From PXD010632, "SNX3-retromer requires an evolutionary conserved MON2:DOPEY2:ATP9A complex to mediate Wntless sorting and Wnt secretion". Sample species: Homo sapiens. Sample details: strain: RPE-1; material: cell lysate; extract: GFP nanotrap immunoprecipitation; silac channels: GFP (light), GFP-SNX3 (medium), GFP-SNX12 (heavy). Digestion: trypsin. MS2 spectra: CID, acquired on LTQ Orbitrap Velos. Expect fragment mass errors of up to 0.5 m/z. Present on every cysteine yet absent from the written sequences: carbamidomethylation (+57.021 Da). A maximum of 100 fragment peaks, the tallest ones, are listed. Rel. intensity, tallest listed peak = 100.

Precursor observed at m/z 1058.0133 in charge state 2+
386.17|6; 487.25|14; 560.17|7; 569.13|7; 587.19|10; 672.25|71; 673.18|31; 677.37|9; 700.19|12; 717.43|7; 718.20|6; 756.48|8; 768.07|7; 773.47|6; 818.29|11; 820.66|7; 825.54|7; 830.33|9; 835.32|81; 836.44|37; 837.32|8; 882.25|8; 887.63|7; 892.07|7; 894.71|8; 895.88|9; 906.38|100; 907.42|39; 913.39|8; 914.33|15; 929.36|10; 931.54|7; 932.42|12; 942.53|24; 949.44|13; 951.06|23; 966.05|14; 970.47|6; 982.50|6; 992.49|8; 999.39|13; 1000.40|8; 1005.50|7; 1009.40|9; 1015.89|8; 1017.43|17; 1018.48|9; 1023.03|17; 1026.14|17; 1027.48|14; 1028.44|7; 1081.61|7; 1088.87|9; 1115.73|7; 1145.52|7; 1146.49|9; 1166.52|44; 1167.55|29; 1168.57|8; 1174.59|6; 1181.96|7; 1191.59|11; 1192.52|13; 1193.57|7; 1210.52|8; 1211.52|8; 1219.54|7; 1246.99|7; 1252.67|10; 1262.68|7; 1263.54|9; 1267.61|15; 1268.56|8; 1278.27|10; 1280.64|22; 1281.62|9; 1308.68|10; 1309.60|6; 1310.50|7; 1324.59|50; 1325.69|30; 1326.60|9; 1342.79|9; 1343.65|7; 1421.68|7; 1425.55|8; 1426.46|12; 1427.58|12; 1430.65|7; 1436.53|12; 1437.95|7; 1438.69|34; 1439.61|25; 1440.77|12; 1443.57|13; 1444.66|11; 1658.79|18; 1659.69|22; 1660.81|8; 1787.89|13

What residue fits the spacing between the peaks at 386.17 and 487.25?
Gap of 101.08 observed, consistent with residue mass 101.05 for threonine (T).

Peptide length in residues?
20 residues in total.

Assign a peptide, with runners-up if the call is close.
DVLEGYNGTIFAYGQTSSGK(+8) (0.99)

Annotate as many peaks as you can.
- 386.17: y4
- 487.25: y5
- 672.25: y7
- 673.18: y7 M+1
- 677.37: b6
- 818.29: y8-NH3
- 830.33: b8-H2O
- 835.32: y8
- 836.44: y8 M+1
- 906.38: y9
- 907.42: y9 M+1
- 932.42: b9-NH3
- 949.44: b9
- 951.06: y18++
- 1166.52: y11
- 1167.55: y11 M+1
- 1191.59: b11-H2O
- 1192.52: b11-NH3
- 1193.57: b11-NH3 M+1
- 1262.68: b12-H2O
- 1263.54: b12-NH3
- 1267.61: y12
- 1268.56: y12 M+1
- 1280.64: b12
- 1281.62: b12 M+1
- 1324.59: y13
- 1325.69: y13 M+1
- 1421.68: y14-NH3
- 1425.55: b13-H2O
- 1438.69: y14
- 1439.61: y14 M+1
- 1443.57: b13
- 1444.66: b13 M+1
- 1658.79: y16
- 1659.69: y16 M+1
- 1787.89: y17

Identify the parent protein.
Kinesin-1 heavy chain (KIF5B, P33176), residues 72 to 91 (not unique: other genes encoding it, 1).

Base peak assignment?
m/z 906.38 corresponds to y9, i.e. the last 9 residues (AYGQTSSGK), charge 1+.

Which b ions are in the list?
b6, b9, b12 and b13.